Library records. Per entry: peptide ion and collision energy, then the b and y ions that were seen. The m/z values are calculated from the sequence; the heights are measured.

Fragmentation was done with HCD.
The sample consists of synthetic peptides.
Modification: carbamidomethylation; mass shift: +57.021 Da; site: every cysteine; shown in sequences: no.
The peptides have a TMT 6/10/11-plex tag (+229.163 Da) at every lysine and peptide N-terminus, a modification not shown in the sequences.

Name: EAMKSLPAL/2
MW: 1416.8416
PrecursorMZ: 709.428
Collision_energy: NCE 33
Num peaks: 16
300.192 190 y3
359.213 70 b1
413.276 20 y4
430.250 30 b2
459.778 60 b4^2+
503.294 180 b5^2+
559.836 999 b6^2+
561.290 20 b3
608.362 70 b7^2+
643.881 310 b8^2+
857.566 20 y6
918.548 10 b4
988.606 10 y7
1005.580 30 b5
1059.643 30 y8
1118.664 80 b6

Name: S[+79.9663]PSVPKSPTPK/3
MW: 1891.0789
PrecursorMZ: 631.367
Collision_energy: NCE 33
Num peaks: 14
376.276 30 y1
397.169 869 b1
473.328 230 y2
567.820 100 b6^2+
574.376 20 y3
606.889 999 y7^2+
611.336 110 b7^2+
656.424 120 y8^2+
671.429 150 y4
680.322 40 b4
699.940 20 y9^2+
710.386 30 b9^2+
748.466 849 y10^2+
758.461 60 y5

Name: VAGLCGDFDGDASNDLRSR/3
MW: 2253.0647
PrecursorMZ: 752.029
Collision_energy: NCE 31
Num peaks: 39
175.119 90 y1
209.630 10 y3^2+
262.151 50 y2
266.172 629 y4^2+
323.685 30 y5^2+
329.239 150 b1
380.707 20 y6^2+
400.276 80 b2
424.223 30 y7^2+
457.297 80 b3
459.741 969 y8^2+
517.255 30 y9^2+
531.336 60 y4
545.765 999 y10^2+
570.381 200 b4
603.279 30 y11^2+
676.813 579 y12^2+
730.412 200 b5
734.327 20 y13^2+
760.406 10 y6
762.837 30 y14^2+
787.433 40 b6
842.853 40 y15^2+
847.438 20 y7
899.395 20 y16^2+
902.460 509 b7
918.475 50 y8
927.905 70 y17^2+
963.424 230 y18^2+
996.968 40 b17^2+
1040.484 80 b18^2+
1090.524 60 y10
1164.556 390 b9
1205.551 20 y11
1221.577 10 b10
1336.604 230 b11
1352.619 10 y12
1407.641 10 b12
1723.743 80 b15